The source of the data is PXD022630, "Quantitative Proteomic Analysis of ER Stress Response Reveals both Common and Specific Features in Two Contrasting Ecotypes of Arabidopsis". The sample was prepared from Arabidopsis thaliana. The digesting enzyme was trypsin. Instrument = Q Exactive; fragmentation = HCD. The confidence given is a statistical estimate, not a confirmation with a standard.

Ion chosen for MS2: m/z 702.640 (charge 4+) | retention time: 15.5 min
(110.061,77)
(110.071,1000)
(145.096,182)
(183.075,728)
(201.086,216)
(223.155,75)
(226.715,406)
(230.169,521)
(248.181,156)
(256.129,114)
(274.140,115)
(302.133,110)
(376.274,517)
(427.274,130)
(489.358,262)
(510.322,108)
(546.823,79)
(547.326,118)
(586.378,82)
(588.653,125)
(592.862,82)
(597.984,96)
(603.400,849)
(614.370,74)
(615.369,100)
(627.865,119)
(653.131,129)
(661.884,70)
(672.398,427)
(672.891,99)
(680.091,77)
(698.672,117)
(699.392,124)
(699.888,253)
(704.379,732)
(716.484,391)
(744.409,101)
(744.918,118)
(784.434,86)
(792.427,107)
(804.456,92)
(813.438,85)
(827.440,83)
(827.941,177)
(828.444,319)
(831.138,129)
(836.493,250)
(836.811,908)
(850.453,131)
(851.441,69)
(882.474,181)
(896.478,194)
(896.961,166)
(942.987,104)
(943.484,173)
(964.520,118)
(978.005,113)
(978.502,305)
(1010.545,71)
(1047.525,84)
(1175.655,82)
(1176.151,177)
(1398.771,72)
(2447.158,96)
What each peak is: 376.274 is y1; 489.358 is y2; 603.400 is y3; 716.484 is y4; 427.274 is y5^2; 201.086 is b2; 302.133 is b3; 792.427 is b10^2; 978.005 is b14^2; 586.378 is y3-NH3; 546.823 is y8-NH3^2; 183.075 is b2-H2O; 274.140 is a3; 110.071 is imm(H); 230.169 is whole tag
Ranked matches: {"[Acetyl]-SATPEEDK[TMT6plex]K[TMT6plex]PDQGAHINLK[TMT6plex]": "very likely"}
Modified residues: acetylation on the N-terminus, a TMT 6/10/11-plex tag on K8, a TMT 6/10/11-plex tag on K9 and a TMT 6/10/11-plex tag on K19
Elemental formula: C114[13C]12H206N29[15N]3O39
Bonds covered: 8 of 18
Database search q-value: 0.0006